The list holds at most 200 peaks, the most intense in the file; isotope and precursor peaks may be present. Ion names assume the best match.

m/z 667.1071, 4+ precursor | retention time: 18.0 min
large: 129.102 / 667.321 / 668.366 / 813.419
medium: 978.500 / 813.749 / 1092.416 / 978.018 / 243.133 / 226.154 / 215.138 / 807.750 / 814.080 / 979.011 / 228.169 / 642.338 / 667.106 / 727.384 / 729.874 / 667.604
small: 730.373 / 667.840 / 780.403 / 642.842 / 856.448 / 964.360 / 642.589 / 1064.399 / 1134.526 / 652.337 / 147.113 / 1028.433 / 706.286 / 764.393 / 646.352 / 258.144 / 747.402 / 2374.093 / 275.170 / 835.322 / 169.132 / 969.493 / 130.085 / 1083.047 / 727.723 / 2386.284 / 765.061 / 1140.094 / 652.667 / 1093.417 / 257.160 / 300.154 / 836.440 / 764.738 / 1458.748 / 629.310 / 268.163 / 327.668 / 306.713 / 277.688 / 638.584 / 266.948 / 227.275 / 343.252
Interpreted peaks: 129.10 -> y1-H2O, 130.09 -> y1-NH3, 147.11 -> y1, 228.17 -> b2, 257.16 -> y2-H2O, 258.14 -> y2-NH3, 268.16 -> PAV internal, 275.17 -> y2, 642.34 -> y23 4+, 642.59 -> y23 4+ isotope, 642.84 -> y23 4+ 2nd isotope, 646.35 -> y6, 652.34 -> y18 3+, 652.67 -> y18 3+ isotope, 667.11 -> prec 4+, 727.38 -> y20 3+, 727.72 -> y20 3+ isotope, 729.87 -> y13 2+, 730.37 -> y13 2+ isotope, 747.40 -> y7, 780.40 -> y14 2+, 813.42 -> y22 3+, 813.75 -> y22 3+ isotope, 814.08 -> y22 3+ 2nd isotope, 969.49 -> y18-NH3 2+, 978.02 -> y18 2+, 1134.53 -> y10, 1458.75 -> y13
Call: VKEEPKPAVQTPVKEEETGSNIQK
Probability: 0.90
Chemical formula: C115H193N31O41 | Calculated monoisotopic mass: 2664.3970 Da | Precursor mass error: +0.9 ppm | Backbone bonds with an ion: 11 of 23 | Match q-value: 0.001 | Residues the ladder does not order: P5-K6, P7-Q10, P12-K14, G19-I22

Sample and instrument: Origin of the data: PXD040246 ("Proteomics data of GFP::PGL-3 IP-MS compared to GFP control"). Derived from Caenorhabditis elegans. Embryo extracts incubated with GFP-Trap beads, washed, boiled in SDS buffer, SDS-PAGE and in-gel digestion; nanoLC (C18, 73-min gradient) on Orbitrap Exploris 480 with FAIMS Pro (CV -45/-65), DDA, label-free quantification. Experimental condition: material: embryos; treatment: heat stress (26 °C); extract: GFP-Trap immunoprecipitation. Enzyme: trypsin. Spectra were acquired by HCD fragmentation; the instrument was Orbitrap Exploris 480.